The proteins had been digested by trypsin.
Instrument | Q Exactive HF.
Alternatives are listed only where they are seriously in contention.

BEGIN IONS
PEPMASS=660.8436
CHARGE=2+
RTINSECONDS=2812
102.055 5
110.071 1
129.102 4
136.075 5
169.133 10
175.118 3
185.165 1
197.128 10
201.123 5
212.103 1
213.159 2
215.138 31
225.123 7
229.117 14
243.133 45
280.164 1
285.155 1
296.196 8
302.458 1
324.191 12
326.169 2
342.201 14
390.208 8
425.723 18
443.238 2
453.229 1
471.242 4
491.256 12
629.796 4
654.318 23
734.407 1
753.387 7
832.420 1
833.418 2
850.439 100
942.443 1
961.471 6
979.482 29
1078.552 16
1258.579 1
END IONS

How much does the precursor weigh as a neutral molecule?
It comes to 1319.673 Da, via (m/z − 1.00728) × 2.

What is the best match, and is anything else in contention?
#1 ELVEPVYTGTGR (confidence 99%)

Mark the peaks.
- 102.055: a1
- 136.075: Imm-Y
- 169.133: int. PV-CO
- 175.118: y1
- 185.165: int. LV-CO
- 197.128: int. PV
- 201.123: int. VE-CO
- 213.159: int. LV
- 215.138: a2
- 225.123: b2-H2O
- 229.117: int. VE
- 243.133: b2
- 324.191: b3-H2O
- 326.169: int. VEP
- 342.201: b3
- 390.208: y4
- 425.723: y8++
- 453.229: b4-H2O
- 471.242: b4
- 491.256: y5
- 654.318: y6
- 753.387: y7
- 833.418: y8-NH3
- 850.439: y8
- 961.471: y9-H2O
- 979.482: y9
- 1078.552: y10

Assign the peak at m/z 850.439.
At m/z 850.439: y8, corresponding to the last 8 residues (PVYTGTGR), charge 1+.

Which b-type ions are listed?
b2, b3 and b4.